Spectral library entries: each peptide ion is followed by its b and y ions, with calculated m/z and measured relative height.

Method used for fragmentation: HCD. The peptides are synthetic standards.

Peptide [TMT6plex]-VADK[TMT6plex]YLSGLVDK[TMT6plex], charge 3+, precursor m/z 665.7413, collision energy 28
m_z:329.2386, int:0.27, label:b1
m_z:376.2757, int:1.00, label:y1
m_z:400.2757, int:0.12, label:b2
m_z:436.7839, int:0.15, label:b4²⁺
m_z:491.3027, int:0.31, label:y2
m_z:515.3027, int:0.73, label:b3
m_z:518.3156, int:0.42, label:b5²⁺
m_z:574.8576, int:0.65, label:b6²⁺
m_z:590.3711, int:0.31, label:y3
m_z:618.3737, int:0.31, label:b7²⁺
m_z:646.8843, int:0.42, label:b8²⁺
m_z:703.4264, int:0.58, label:b9²⁺
m_z:740.9606, int:0.88, label:y9²⁺
m_z:752.9606, int:0.31, label:b10²⁺
m_z:760.4766, int:0.35, label:y5
m_z:798.4741, int:0.12, label:y10²⁺
m_z:810.4741, int:0.85, label:b11²⁺
m_z:833.9926, int:0.54, label:y11²⁺
m_z:847.5087, int:0.54, label:y6
m_z:960.5927, int:0.19, label:y7
m_z:1035.6239, int:0.04, label:b5
m_z:1123.6560, int:0.12, label:y8
m_z:1148.7080, int:0.08, label:b6
m_z:1235.7400, int:0.04, label:b7

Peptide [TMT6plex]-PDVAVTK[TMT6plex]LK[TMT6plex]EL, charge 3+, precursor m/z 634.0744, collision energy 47
m_z:327.2230, int:0.01, label:b1
m_z:442.2499, int:1.00, label:b2
m_z:541.3184, int:0.26, label:b3
m_z:585.3683, int:0.09, label:b7²⁺
m_z:595.3997, int:0.03, label:y6²⁺
m_z:612.3555, int:0.38, label:b4
m_z:618.4024, int:0.21, label:y3
m_z:641.9104, int:0.02, label:b8²⁺
m_z:644.9338, int:0.02, label:y7²⁺
m_z:680.4524, int:0.03, label:y8²⁺
m_z:711.4238, int:0.18, label:b5
m_z:729.9866, int:0.05, label:y9²⁺
m_z:731.4865, int:0.13, label:y4
m_z:787.5001, int:0.01, label:y10²⁺
m_z:812.4716, int:0.07, label:b6
m_z:1088.7444, int:0.02, label:y5
m_z:1189.7920, int:0.03, label:y6
m_z:1359.8976, int:0.02, label:y8

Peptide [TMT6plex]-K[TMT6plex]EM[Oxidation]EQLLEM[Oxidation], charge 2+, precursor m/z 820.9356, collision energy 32
m_z:166.0532, int:0.21, label:y1
m_z:295.0958, int:0.09, label:y2
m_z:408.1799, int:0.06, label:y3
m_z:496.7780, int:0.14, label:b4²⁺
m_z:521.2640, int:0.02, label:y4
m_z:560.8073, int:0.74, label:b5²⁺
m_z:587.4281, int:0.07, label:b1
m_z:617.3493, int:1.00, label:b6²⁺
m_z:673.8914, int:0.72, label:b7²⁺
m_z:716.4707, int:0.09, label:b2
m_z:738.4127, int:0.65, label:b8²⁺
m_z:863.5061, int:0.02, label:b3
m_z:992.5487, int:0.05, label:b4
m_z:1120.6073, int:0.14, label:b5
m_z:1233.6913, int:0.12, label:b6
m_z:1346.7754, int:0.09, label:b7
m_z:1475.8180, int:0.03, label:b8